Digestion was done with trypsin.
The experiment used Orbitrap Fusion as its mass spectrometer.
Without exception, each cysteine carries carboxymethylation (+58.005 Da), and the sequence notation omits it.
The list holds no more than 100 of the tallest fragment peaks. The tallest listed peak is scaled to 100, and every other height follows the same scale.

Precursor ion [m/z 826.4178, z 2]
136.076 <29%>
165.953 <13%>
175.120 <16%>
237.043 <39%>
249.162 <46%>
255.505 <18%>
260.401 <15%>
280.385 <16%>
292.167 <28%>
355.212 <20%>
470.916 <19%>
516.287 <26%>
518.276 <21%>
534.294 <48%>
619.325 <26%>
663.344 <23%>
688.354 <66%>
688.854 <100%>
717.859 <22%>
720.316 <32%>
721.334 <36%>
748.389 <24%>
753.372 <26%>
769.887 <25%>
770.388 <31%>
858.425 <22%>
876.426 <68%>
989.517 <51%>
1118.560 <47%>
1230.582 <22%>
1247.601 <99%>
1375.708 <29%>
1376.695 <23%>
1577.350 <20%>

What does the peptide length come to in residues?
13 residues.

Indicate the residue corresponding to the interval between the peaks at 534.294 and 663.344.
The two peaks differ by 129.050; this matches glutamate (E), residue mass 129.043.

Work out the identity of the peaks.
| m/z | ion |
|---|---|
| 355.212 | y3+ +HAK |
| 518.276 | y4+ +Y |
| 619.325 | y5+ +T |
| 876.426 | y7+ +EQ |
| 989.517 | y8+ +L |
| 1118.560 | y9+ +E |
| 1247.601 | y10+ +E |
| 1375.708 | y11+ +K |
| 688.354 | y11++ |
| 769.887 | y12++ +Y |
| 534.294 | b4+ |
| 663.344 | b5+ +E |
| 717.859 | b11++ |
| 753.372 | b12++ +A |
| 858.425 | y7-H2O+ |
| 1230.582 | y10-NH3+ |
| 516.287 | b4-H2O+ |
| 249.162 | a2+ |
| 292.167 | internal YK |
| 136.076 | Y immonium |
| 688.854 | y11++ iso1 |
| 770.388 | y12++ iso1 |

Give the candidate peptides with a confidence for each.
LYKEELEQTYHAK (confidence 99%)

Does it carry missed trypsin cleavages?
Cleavage did not occur after K3; the total is 1.

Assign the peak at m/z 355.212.
The annotation at m/z 355.212 is y3+, which stands for the last 3 residues (HAK), charge 1+.